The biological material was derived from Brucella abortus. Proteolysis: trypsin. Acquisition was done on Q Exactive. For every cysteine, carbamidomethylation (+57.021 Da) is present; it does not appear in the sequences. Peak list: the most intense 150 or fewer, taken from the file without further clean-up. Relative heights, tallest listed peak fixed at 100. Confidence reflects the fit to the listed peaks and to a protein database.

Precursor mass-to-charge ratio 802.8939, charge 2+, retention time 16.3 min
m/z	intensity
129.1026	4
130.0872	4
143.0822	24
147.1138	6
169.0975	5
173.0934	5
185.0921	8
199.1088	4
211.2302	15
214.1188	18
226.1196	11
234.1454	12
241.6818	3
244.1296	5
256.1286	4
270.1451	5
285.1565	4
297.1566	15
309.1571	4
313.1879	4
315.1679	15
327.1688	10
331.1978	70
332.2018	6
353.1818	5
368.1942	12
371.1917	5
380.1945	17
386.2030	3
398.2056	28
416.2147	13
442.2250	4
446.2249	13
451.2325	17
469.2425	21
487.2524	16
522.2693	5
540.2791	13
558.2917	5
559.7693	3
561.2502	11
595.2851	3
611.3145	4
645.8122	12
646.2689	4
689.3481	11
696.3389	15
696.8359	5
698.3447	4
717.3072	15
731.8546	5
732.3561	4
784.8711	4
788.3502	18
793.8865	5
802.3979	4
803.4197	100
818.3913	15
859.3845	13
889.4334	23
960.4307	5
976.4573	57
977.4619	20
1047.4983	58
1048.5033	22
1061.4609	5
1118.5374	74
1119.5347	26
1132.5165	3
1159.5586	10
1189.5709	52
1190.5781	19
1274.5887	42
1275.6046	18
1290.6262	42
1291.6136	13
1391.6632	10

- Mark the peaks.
  147.11 y1 +K
234.15 y2 +S
331.20 y3 +P
446.22 y4 +D
561.25 y5 +D
689.35 y6 +K
818.39 y7 +E
889.43 y8 +A
976.46 y9 +S
1047.50 y10 +A
1118.54 y11 +A
559.77 y11 2+
1189.57 y12 +A
595.29 y12 2+
1290.63 y13 +T
645.81 y13 2+
1391.66 y14 +T
696.34 y14 2+
731.85 y15 2+ +A
143.08 b2 +AA
214.12 b3 +A
315.17 b4 +T
416.21 b5 +T
487.25 b6 +A
558.29 b7 +A
1159.56 b13
1274.59 b14 +D
129.10 y1-H2O
130.09 y1-NH3
313.19 y3-H2O
297.16 b4-H2O
398.21 b5-H2O
469.24 b6-H2O
540.28 b7-H2O
611.31 b8-H2O
698.34 b9-H2O
793.89 p-H2O 2+
173.09 internal AT
185.09 internal PS
244.13 internal KD
332.20 y3 isotope
696.84 y14 2+ isotope
732.36 y15 2+ isotope
977.46 y9 isotope
1048.50 y10 isotope
1119.53 y11 isotope
1190.58 y12 isotope

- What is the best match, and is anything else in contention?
  AAATTAAASAEKDDPSK
Certainty: 0.99
Could also be: none

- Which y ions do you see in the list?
  y1, y2, y3, y4, y5, y6, y7, y8, y9, y10, y11, y12, y13, y14 and y15.

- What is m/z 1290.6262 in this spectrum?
  You are looking at y13 at m/z 1290.6262, which corresponds to the last 13 residues (TAAASAEKDDPSK), charge 1+.

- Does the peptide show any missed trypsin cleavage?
  The sequence shows 1: after K12.